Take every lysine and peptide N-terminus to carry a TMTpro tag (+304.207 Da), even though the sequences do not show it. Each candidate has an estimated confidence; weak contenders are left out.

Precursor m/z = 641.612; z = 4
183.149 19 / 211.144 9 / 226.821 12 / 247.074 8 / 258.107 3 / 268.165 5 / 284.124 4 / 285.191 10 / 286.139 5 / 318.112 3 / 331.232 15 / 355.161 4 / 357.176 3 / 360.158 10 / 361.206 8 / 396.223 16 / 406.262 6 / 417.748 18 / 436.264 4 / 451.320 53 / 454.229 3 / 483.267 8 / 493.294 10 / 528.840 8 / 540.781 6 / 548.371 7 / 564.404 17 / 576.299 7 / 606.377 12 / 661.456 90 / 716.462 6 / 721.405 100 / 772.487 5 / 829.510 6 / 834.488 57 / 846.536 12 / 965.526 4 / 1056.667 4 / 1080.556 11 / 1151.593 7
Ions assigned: 451.320 is y1 | 564.404 is y2 | 661.456 is y3 | 331.232 is y3++ | 846.536 is y5 | 1056.667 is y7 | 528.840 is y7++ | 406.262 is b1 | 493.294 is b2 | 606.377 is b3 | 721.405 is b4 | 834.488 is b5 | 965.526 is b6 | 1080.556 is b7 | 1151.593 is b8 | 772.487 is y4-NH3 | 829.510 is y5-NH3 | 183.149 is PI-CO internal | 211.144 is PI internal | 247.074 is MD internal | 258.107 is ADA internal | 268.165 is PIG internal | 284.124 is DAP internal | 286.139 is DAV internal | 318.112 is MDA internal | 355.161 is ADAP internal | 357.176 is DAVA internal | 360.158 is DLM internal | 396.223 is PIGQ internal
Candidates:
#1 TSLDLMDAVADAPIGQPIK	confident
PTMs: only the fixed ones
Intensity explained: 85%
Backbone bonds with an ion: 13 of 18
From protein: Probable periplasmic serine endoprotease DegP-like (algY, Q6MJH7)
Residues: 329-347
Observed mass: 2562.419 Da
Order not shown by the fragments: V9-A12, P13-I14, G15-Q16

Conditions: The sample was obtained from Bdellovibrio bacteriovorus HD100. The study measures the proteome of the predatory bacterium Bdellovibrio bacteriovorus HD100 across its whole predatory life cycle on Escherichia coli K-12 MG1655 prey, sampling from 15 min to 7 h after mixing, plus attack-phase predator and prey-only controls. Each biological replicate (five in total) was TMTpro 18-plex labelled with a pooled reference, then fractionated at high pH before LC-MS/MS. Conditions of this sample: strain: HD100 and K-12 MG1655; material: cell pellet; genotype: wild type; medium: Ca/HEPES buffer. Protease used: trypsin. Recorded on Orbitrap Fusion Lumos.